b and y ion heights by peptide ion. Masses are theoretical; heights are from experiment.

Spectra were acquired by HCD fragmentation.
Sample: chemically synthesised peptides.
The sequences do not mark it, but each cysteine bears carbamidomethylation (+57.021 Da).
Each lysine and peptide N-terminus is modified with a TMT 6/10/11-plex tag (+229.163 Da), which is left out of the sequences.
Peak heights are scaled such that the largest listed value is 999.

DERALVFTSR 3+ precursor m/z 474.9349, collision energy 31
175.119 [130] [y1] 255.637 [10] [y4^2] 262.151 [20] [y2] 315.674 [150] [b3^2] 345.197 [629] [b1] 351.193 [30] [b4^2]
363.199 [50] [y3] 407.735 [40] [b5^2] 457.269 [80] [b6^2] 474.240 [40] [b2] 510.267 [170] [y4] 530.803 [120] [b7^2]
539.804 [999] [y9^2] 581.327 [70] [b8^2] 609.336 [100] [y5] 624.843 [80] [b9^2] 722.420 [40] [y6] 793.457 [70] [y7]

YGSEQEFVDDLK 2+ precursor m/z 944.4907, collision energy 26
376.276 [280] [y1] 393.234 [200] [b1] 450.255 [70] [b2] 489.360 [999] [y2] 537.287 [60] [b3] 604.387 [559] [y3]
666.330 [190] [b4] 719.414 [190] [y4] 794.388 [110] [b5] 818.482 [110] [y5] 923.431 [220] [b6] 965.551 [190] [y6]
1070.499 [130] [b7] 1094.593 [100] [y7] 1169.568 [130] [b8] 1222.652 [120] [y8] 1284.595 [410] [b9] 1351.694 [50] [y9]
1399.621 [669] [b10] 1438.726 [40] [y10] 1495.748 [150] [y11] 1512.706 [100] [b11]

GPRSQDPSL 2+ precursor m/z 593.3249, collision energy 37
219.134 [10] [y2] 314.192 [10] [b4^2] 316.187 [40] [y3] 378.222 [20] [b5^2] 435.735 [999] [b6^2] 484.262 [20] [b7^2]
527.778 [30] [b8^2] 870.463 [30] [b6]

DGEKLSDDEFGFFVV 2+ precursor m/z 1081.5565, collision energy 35
217.155 [30] [y2] 345.197 [110] [b1] 402.219 [10] [b2] 531.261 [50] [b3] 602.335 [320] [b7^2] 659.848 [639] [b8^2]
724.369 [350] [b9^2] 797.904 [240] [b10^2] 826.414 [999] [b11^2] 888.519 [30] [b4] 899.949 [519] [b12^2] 973.483 [160] [b13^2]
1001.603 [20] [b5] 1023.017 [20] [b14^2] 1203.662 [30] [b7] 1318.689 [40] [b8] 1651.822 [10] [b11]

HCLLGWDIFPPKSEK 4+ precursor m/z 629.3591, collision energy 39
264.134 [140] [b2^2] 320.676 [150] [b3^2] 349.559 [20] [y5^3] 367.229 [110] [b1] 376.276 [70] [y1] 377.218 [50] [b4^2]
381.909 [170] [y6^3] 405.728 [70] [b5^2] 475.308 [50] [y4^2] 498.768 [20] [b6^2] 505.318 [10] [y2] 523.834 [380] [y5^2]
527.260 [190] [b2] 556.281 [260] [b7^2] 572.361 [999] [y6^2] 592.350 [40] [y3] 612.823 [10] [b8^2] 640.344 [150] [b3]
645.895 [200] [y7^2] 702.437 [30] [y8^2] 753.428 [90] [b4] 759.950 [40] [y9^2] 810.449 [90] [b5] 1046.661 [30] [y5]
1111.556 [60] [b7] 1143.714 [30] [y6]

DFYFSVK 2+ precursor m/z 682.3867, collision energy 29
345.197 [999] [b1] 376.276 [669] [y1] 475.344 [290] [y2] 492.266 [579] [b2] 562.376 [629] [y3] 655.329 [709] [b3]
709.445 [899] [y4] 802.397 [430] [b4] 872.508 [599] [y5] 889.429 [380] [b5] 988.498 [330] [b6] 1019.576 [669] [y6]

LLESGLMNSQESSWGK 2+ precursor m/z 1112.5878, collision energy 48
343.254 [999] [b1] 376.276 [160] [y1] 433.297 [250] [y2] 456.338 [360] [b2] 585.381 [330] [b3] 619.377 [70] [y3]
672.413 [150] [b4] 706.409 [40] [y4] 729.434 [310] [b5] 793.441 [40] [y5] 842.518 [100] [b6] 973.559 [20] [b7]
1087.602 [20] [b8]

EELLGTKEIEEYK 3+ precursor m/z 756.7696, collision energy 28
359.213 [509] [b1] 376.276 [599] [y1] 488.255 [999] [b2] 539.339 [589] [y2] 601.339 [739] [b3] 615.379 [250] [b7^2]
668.382 [500] [y3] 679.900 [679] [b8^2] 698.908 [120] [y7^2] 714.424 [579] [b4] 736.442 [360] [b9^2] 749.432 [150] [y8^2]
771.445 [190] [b5] 777.943 [529] [y9^2] 797.424 [519] [y4] 800.964 [340] [b10^2] 834.485 [330] [y10^2] 865.485 [480] [b11^2]
872.493 [130] [b6] 891.027 [300] [y11^2] 910.508 [350] [y5] 947.016 [190] [b12^2] 955.548 [250] [y12^2] 1039.551 [290] [y6]
1358.793 [100] [b8] 1554.878 [50] [y9]

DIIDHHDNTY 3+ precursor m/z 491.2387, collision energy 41
182.081 [210] [y1] 283.129 [40] [y2] 345.197 [549] [b1] 412.229 [30] [b5^2] 458.281 [480] [b2] 480.759 [40] [b6^2]
538.272 [90] [b7^2] 571.365 [150] [b3] 595.294 [20] [b8^2] 686.392 [999] [b4] 823.451 [280] [b5]

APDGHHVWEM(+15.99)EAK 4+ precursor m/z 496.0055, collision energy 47
224.160 [10] [y2^2] 301.207 [400] [b1] 354.187 [110] [b5^2] 376.276 [809] [y1] 377.196 [20] [b8^3] 398.260 [20] [b2]
422.717 [509] [b6^2] 447.313 [490] [y2] 472.251 [160] [b7^2] 513.287 [500] [b3] 565.291 [50] [b8^2] 570.308 [320] [b4]
576.355 [170] [y3] 629.812 [50] [b9^2] 706.353 [50] [y9^2] 707.367 [999] [b5] 844.426 [50] [b6] 943.495 [10] [b7]